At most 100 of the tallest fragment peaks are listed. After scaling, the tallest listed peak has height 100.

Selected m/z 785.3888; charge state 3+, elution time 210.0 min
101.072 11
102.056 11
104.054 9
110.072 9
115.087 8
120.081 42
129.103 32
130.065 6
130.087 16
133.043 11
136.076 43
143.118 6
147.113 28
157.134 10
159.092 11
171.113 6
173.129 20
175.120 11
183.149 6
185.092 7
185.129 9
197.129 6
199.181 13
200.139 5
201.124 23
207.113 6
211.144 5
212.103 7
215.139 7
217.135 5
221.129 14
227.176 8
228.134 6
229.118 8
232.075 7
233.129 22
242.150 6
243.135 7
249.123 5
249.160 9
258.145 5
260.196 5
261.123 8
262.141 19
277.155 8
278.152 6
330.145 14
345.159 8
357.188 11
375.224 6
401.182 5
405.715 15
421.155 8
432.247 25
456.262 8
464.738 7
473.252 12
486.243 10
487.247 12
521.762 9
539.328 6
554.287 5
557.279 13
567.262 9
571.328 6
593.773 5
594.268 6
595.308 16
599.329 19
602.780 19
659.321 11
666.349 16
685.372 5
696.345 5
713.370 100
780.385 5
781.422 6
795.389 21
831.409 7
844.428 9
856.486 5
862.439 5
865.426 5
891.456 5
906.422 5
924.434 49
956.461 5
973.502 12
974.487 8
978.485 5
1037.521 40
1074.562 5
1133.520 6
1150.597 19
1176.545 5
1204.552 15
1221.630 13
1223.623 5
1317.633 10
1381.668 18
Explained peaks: 147.11 [y1 +K]; 262.14 [y2 +D]; 375.22 [y3 +L]; 432.25 [y4 +G]; 595.31 [y5 +Y]; 666.35 [y6 +A]; 795.39 [y7 +E]; 924.43 [y8 +E]; 1037.52 [y9 +I]; 1150.60 [y10 +L]; 1221.63 [y11 +A]; 1381.67 [y12 +C(+57.02)]; 486.24 [b5]; 599.33 [b6 +I]; 713.37 [b7 +N]; 357.19 [b7(2+)]; 405.72 [b8(2+) +P]; 487.25 [b9(2+) +Y]; 1133.52 [b10 +C(+57.02)]; 567.26 [b10(2+)]; 1204.55 [b11 +A]; 602.78 [b11(2+)]; 1317.63 [b12 +L]; 659.32 [b12(2+)]; 780.39 [b14(2+) +IE]; 129.10 [y1-18]; 130.09 [y1-17]; 906.42 [y8-18]; 696.35 [b7-17]; 956.46 [b9-17]; 593.77 [b11-18(2+)]; 594.27 [b11-17(2+)]; 571.33 [a6]; 685.37 [a7]; 143.12 [internal GI-28]; 157.13 [internal AL-28]; 171.11 [internal GI]; 185.13 [internal AL]; 199.18 [internal LI-28]; 200.14 [internal IN-28]; 201.12 [internal LD-28]; 212.10 [internal NP]; 215.14 [internal IE-28]; 227.18 [internal LI]; 228.13 [internal IN]; 229.12 [internal LD]; 232.08 [internal C(+57.02)A]; 233.13 [internal PY-28]; 243.14 [internal IE]; 261.12 [internal PY]; 345.16 [internal C(+57.02)AL]; 421.16 [internal PYC(+57.02)]; 102.06 [immonium E]; 133.04 [immonium C(cam)]; 136.08 [immonium Y]
ID: RNGTGINPYC(+57.02)ALIEEAYGLDK (prob. 99%)
Elemental formula: C102H160N28O34S; Matched intensity: 69%; Bond coverage: 16 of 20; Precursor neutral mass: 2353.145 Da; Stretches of unproven order: R1-G5

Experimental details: The sample analysed here came from Homo sapiens. Sample conditions: material: cell line; strain: TOV112D. Digestion protease: trypsin. Fragmentation by HCD.